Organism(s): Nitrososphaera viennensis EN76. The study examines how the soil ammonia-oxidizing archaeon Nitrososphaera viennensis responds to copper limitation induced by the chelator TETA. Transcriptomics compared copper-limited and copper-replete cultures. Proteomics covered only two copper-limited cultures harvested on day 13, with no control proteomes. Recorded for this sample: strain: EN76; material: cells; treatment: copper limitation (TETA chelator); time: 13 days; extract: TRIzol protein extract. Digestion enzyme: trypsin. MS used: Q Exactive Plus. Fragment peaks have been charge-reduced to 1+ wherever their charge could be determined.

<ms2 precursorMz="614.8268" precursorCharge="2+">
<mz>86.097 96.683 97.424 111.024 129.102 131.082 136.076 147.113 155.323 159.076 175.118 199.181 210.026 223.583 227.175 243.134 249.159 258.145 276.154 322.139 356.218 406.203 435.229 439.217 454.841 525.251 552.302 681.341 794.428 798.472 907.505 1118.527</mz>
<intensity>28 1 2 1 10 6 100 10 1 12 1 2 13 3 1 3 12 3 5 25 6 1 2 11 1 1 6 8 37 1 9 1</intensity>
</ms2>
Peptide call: TGYILEIYEK
Match probability: 0.99
Alternative assignments: none found
Monoisotopic mass: 1227.6387 Da | Mass error: +0.3 ppm | Cleavages seen: 8 of 9 | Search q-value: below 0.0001 | Residues whose order the peaks leave open: T1-G2
Fragment annotation: [(136.076, "imm Y"), (794.428, "y(6)"), (86.097, "imm L/I"), (322.139, "b(3)"), (159.076, "b(2)"), (439.217, "y(3)"), (129.102, "y(1)-H2O"), (147.113, "y(1)"), (907.505, "y(7)"), (681.341, "y(5)"), (131.082, "a(2)"), (356.218, "internal ILE"), (552.302, "y(4)"), (276.154, "y(2)"), (258.145, "y(2)-H2O"), (243.134, "internal LE"), (199.181, "internal IL-CO"), (435.229, "b(4)"), (227.175, "internal IL")]